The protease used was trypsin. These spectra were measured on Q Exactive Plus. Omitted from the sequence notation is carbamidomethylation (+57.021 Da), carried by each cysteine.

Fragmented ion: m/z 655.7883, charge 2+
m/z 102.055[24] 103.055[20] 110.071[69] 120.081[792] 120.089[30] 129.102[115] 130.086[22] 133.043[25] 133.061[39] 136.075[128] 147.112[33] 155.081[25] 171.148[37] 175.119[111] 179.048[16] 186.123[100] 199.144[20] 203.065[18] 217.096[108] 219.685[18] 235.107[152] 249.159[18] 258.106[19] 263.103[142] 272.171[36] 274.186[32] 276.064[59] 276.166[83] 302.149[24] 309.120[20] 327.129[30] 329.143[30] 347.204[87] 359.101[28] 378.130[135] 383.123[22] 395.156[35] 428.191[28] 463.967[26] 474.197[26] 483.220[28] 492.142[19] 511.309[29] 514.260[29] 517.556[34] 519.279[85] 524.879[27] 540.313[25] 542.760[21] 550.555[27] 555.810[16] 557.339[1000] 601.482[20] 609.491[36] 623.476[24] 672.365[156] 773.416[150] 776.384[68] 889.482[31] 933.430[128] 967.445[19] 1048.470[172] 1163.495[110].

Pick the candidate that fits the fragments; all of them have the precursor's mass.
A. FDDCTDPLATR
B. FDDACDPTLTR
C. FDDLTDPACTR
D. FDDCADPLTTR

Best fit: A

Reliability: 0.99
Identified fragments: y(1) = 175.119, y(2) = 276.166, y(3) = 347.204, y(5) = 557.339, y(6) = 672.365, y(7) = 773.416, y(9) = 1048.470, y(10) = 1163.495, b(2) = 263.103, b(3) = 378.130, y(5)-NH3 = 540.313, a(2) = 235.107, internal DC = 276.064, internal DDCT = 492.142, F immonium = 120.081, C(cam) immonium = 133.043